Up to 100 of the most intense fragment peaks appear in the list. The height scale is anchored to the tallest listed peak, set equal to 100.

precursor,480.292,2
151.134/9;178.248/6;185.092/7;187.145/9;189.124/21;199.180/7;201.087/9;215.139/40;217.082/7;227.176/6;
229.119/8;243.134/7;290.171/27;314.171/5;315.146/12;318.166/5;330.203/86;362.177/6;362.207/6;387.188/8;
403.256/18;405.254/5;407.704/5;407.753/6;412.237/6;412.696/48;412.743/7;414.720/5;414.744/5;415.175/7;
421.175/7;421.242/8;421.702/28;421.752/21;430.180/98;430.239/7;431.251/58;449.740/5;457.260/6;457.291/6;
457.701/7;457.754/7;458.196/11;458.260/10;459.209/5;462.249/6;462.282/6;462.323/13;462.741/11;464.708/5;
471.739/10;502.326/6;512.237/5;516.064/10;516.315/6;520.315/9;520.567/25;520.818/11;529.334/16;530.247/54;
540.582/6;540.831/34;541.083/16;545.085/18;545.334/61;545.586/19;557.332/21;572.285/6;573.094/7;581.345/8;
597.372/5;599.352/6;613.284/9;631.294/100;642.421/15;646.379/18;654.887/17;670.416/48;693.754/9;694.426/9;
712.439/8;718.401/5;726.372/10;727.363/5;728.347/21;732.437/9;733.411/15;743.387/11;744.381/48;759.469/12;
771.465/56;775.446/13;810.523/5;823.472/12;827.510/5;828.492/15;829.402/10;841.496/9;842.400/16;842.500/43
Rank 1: LLKSDLTAV
Match confidence: 40%
Alternative assignments: KLESVITAV (confidence 40%); anything else (confidence 20%)
Identified fragments (top candidate): 771.465 -> b7, 670.416 -> b6, 842.500 -> b8, 290.171 -> y3, 557.332 -> b5, 421.752 -> b8²⁺, 189.124 -> y2, 403.256 -> y4, 529.334 -> a5, 733.411 -> y7, 642.421 -> a6, 199.180 -> a2, 227.176 -> b2, 414.744 -> y8-H2O²⁺
Likely co-fragmented peptide: TLDEATPTL (2+, m/z 480.75): 215.139 -> b2, 330.203 -> y3, 431.251 -> y4, 459.209 -> b4, 530.247 -> b5, 631.294 -> b6, 728.347 -> b7

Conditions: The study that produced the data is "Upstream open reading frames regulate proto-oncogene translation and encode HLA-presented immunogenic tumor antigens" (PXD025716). The analysed material came from Homo sapiens. Conditions of this sample: material: CD34-enriched hematopoietic progenitor cells from mobilized blood; clinical group: benign (no hematological malignancy); extract: HLA class I peptides (W6/32 immunoaffinity); method: nano-LC-MS/MS, Orbitrap Fusion Lumos, CID, positive. The spectra come from peptides that were not subjected to protease digestion. Ion dissociation was performed by CID.